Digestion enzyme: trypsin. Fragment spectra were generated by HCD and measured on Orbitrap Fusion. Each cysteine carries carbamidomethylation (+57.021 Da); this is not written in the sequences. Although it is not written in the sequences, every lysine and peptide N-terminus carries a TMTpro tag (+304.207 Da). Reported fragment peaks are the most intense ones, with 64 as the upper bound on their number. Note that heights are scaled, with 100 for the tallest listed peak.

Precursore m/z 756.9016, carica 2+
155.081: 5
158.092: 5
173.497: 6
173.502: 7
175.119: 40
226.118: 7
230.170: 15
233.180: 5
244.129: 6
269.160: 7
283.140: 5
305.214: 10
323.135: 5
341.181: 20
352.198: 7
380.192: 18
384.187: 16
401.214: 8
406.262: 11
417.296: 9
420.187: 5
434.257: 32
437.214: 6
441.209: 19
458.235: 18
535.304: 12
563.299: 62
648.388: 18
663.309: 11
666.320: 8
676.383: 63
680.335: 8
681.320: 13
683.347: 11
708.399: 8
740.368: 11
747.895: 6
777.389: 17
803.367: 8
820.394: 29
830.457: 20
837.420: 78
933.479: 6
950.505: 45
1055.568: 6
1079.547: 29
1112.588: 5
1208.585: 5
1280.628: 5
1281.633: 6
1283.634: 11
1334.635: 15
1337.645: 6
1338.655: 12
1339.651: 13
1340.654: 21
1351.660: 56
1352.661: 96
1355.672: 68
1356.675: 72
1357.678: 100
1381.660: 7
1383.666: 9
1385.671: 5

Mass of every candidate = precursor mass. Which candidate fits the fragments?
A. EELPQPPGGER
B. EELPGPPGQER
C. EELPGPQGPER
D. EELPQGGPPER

The peptide is EELPGPQGPER (C). A count of matched b and y ions gives 8 for A, 10 for B, 14 for C and 10 for D.

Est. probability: 0.99
Peaks accounted for: y8 = 837.420 | b3 = 676.383 | b2 = 563.299 | y9 = 950.505 | y1 = 175.119 | b1 = 434.257 | y10 = 1079.547 | y8-17 = 820.394 | b5 = 830.457 | y4-17 = 441.209 | a3 = 648.388 | y4 = 458.235 | internal PGPQ = 380.192 | y3-17 = 384.187 | a2 = 535.304 | y7 = 740.368 | y6 = 683.347 | a1 = 406.262 | cleaved tag = 305.214 | y3 = 401.214 | y6-17 = 666.320 | internal PQ = 226.118 | parent-18(2+) = 747.895 | internal PGPQG = 437.214 | b7 = 1055.568 | y9-17 = 933.479 | internal PG = 155.081 | b8 = 1112.588 | internal GPQ = 283.140 | y1-17 = 158.092